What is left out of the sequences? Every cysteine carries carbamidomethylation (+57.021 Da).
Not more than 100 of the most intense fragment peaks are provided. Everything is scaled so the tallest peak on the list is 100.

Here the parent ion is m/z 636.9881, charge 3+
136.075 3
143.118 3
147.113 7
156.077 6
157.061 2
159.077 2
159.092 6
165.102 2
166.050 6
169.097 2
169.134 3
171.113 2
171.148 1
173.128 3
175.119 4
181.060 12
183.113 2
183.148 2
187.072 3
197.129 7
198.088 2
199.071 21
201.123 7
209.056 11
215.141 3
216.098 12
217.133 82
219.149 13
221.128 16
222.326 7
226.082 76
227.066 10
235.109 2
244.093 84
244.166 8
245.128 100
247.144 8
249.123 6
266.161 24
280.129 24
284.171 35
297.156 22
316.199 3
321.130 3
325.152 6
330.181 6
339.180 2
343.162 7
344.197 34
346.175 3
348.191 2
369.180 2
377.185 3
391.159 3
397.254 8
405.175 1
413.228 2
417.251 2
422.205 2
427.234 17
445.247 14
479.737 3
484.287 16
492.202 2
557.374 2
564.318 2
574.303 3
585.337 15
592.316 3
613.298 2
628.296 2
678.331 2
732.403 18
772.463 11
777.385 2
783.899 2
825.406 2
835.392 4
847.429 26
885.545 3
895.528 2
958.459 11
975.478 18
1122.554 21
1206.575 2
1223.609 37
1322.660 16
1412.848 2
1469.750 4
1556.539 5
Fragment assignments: 147.113 (y1 +K), 284.171 (y2 +H), 397.254 (y3 +I), 484.287 (y4 +S), 585.337 (y5 +T), 732.403 (y6 +F), 847.429 (y7 +D), 975.478 (y8 +Q), 1122.554 (y9 +F), 1223.609 (y10 +T), 1322.660 (y11 +V), 1469.750 (y12 +F), 783.899 (y13 2+ +P), 244.093 (b2 +EN), 343.162 (b3 +V), 266.161 (y2-H2O), 958.459 (y8-NH3), 479.737 (y8-NH3 2+), 1206.575 (y10-NH3), 226.082 (b2-H2O), 227.066 (b2-NH3), 325.152 (b3-H2O), 422.205 (b4-H2O), 216.098 (a2), 169.134 (VP-CO internal), 173.128 (VT-CO internal), 183.113 (VT-H2O internal), 197.129 (VP internal), 201.123 (VT internal), 217.133 (PF-CO internal), 219.149 (FV-CO internal), 221.128 (TF-CO internal), 245.128 (PF internal), 247.144 (FV internal), 249.123 (TF internal), 330.181 (FVT-H2O internal), 344.197 (VPF internal), 348.191 (FVT internal), 391.159 (FQD internal), 445.247 (PFVT internal), 592.316 (PFVTF internal)
Call: ENVPFVTFQDFTSIHK
Match confidence: firm
Elemental formula: C89H129N21O26; Intensity explained: 76%; Bonds covered: 14 of 15; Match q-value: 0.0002; Measured neutral mass: 1907.942 Da; Stretches of unproven order: E1-N2

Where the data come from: The sample under study is from Verticillium dahliae JR2. Sample details: strain: JR2; material: mycelium; medium: potato dextrose medium; time: 5 days growth; extract: GFP-Trap pull-down eluate. Protein cleavage by trypsin. MS used: Q Exactive HF. Fragments with a clear isotope pattern were recalculated as singly charged ions.